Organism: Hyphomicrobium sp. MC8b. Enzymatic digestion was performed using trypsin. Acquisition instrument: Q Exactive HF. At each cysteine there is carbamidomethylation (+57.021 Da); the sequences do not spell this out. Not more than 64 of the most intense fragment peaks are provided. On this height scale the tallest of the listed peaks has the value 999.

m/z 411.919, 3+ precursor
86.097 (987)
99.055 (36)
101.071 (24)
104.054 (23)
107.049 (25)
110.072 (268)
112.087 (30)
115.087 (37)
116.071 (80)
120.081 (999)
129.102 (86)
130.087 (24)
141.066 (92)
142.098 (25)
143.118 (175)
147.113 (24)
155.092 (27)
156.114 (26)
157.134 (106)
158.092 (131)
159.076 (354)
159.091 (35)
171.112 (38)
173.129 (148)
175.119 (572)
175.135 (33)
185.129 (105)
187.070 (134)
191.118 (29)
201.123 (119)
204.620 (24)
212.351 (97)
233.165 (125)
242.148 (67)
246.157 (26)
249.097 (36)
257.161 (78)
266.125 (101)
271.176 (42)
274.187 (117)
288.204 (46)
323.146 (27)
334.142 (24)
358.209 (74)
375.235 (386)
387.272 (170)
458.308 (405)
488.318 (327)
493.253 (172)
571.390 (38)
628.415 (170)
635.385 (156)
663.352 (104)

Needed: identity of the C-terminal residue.
Arginine, written R.

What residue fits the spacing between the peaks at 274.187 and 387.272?
Delta = 113.085; match: leucine or isoleucine (L/I) (residue mass 113.084).

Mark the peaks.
[(86.097, "imm(L/I)"), (175.119, "y1"), (458.308, "y4"), (110.072, "imm(H)"), (143.118, "internal GL-28"), (493.253, "b5"), (628.415, "y6"), (387.272, "y3"), (158.092, "y1-17"), (274.187, "y2"), (157.134, "internal LA-28"), (185.129, "internal LA"), (663.352, "b7"), (266.125, "b2"), (257.161, "y2-17"), (242.148, "internal GLA"), (571.390, "y5"), (171.112, "internal GL"), (249.097, "b2-17"), (112.087, "imm(R-17)"), (323.146, "b3"), (101.071, "imm(Q)")]

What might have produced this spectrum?
HQGLGLGLALVR (confidence 0.99)

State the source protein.
histidine kinase (SAMN04488557_3937, A0A1I7NW82, Hyphomicrobium facile), residues 390 to 401; number of other genes with the same peptide: 1.

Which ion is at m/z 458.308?
m/z 458.308: y4, the last 4 residues (ALVR), charge 1+.

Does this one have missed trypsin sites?
Missed cleavages: none.

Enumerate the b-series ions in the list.
b2, b3, b5 and b7.